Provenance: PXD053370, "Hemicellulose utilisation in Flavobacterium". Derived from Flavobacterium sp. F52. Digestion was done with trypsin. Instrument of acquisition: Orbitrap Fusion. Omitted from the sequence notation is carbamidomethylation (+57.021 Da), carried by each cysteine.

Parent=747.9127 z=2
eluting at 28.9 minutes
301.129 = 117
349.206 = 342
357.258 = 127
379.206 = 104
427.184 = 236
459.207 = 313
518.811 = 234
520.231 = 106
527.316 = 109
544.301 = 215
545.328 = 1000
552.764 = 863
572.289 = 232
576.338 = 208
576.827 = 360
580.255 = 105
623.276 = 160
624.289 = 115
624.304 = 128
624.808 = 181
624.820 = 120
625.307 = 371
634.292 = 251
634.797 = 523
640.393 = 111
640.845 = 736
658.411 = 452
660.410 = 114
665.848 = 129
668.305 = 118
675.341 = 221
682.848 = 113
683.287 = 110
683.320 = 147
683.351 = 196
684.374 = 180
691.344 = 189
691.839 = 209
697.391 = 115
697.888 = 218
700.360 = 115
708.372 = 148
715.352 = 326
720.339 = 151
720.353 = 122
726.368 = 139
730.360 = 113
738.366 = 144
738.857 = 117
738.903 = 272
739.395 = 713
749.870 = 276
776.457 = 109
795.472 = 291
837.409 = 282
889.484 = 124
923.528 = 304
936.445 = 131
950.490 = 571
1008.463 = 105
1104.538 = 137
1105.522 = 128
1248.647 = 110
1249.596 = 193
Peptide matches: {"TLEDLQHLPVTTK": 0.99}
Chemical formula: C66H111N17O22 | Mass error: +1.3 ppm | Matched intensity: 44% | Backbone bonds with an ion: 8 of 12
Labelled peaks: 349.206 is y_3, 379.206 is internal-LQH, 459.207 is b_4, 518.811 is y_9(2+), 527.316 is y_5-H2O, 544.301 is a_5, 545.328 is y_5, 572.289 is b_5, 640.845 is y_11(2+), 658.411 is y_6, 665.848 is b_12-H2O(2+), 683.320 is b_6-NH3, 697.391 is y_12(2+), 738.903 is precursor-H2O(2+), 739.395 is precursor-NH3(2+), 795.472 is y_7, 837.409 is b_7, 923.528 is y_8, 950.490 is b_8